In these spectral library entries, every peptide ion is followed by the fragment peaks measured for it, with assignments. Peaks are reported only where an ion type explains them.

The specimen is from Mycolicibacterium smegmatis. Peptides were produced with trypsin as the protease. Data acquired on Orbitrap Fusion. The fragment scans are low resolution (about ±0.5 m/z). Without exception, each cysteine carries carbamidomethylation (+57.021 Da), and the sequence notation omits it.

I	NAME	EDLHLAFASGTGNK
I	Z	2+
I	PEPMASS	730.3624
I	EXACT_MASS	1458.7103
   peak_mz  Intensity annotation
--------------------------------
     129.0        100     y1-H2O
     147.2         26         y1
     245.1          8         b2
     318.2          7         y3
     467.3         15         a4
     477.3          8     b4-H2O
     495.3         20         b4
     551.8         11     y11 2+
     563.3          7         y6
     590.5         15     b5-H2O
     608.4          9         b5
     634.3          9         y7
     661.3          7     b6-H2O
     679.6          9         b6
     721.6         20 parent-H2O 2+
     781.5          8         y8
     834.4          9     y9-H2O
     852.5         24         y9
     947.6         19    y10-H2O
     948.6          9 y10-H2O 13C
     965.5         23        y10
END
Reliability: near certain